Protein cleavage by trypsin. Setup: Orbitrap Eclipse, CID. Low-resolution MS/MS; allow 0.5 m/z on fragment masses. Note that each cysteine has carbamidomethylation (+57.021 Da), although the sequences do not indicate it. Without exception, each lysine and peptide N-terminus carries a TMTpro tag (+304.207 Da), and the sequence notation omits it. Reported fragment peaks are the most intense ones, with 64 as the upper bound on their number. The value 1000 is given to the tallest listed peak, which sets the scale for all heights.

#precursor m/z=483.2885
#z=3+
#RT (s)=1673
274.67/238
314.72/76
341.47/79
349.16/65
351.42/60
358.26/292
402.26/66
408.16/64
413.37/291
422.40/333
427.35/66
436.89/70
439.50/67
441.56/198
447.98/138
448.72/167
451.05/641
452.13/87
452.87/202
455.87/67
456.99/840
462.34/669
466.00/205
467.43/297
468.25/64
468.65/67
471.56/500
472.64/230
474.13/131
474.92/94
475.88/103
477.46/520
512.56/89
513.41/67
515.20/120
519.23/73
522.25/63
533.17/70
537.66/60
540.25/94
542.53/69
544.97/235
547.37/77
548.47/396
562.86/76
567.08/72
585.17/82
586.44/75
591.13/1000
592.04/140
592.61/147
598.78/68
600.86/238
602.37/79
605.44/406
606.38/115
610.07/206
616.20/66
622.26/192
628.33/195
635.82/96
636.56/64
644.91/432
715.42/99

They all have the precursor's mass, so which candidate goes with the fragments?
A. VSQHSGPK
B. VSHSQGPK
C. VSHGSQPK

Candidate B: VSHSQGPK.

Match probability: 90%
Assignments:
451.05	b6++
477.46	precursor-H2O+++
605.44	y3+
548.47	y2+
422.40	b5++
358.26	b4++
628.33	b3+
606.38	y3+ iso1
715.42	b4+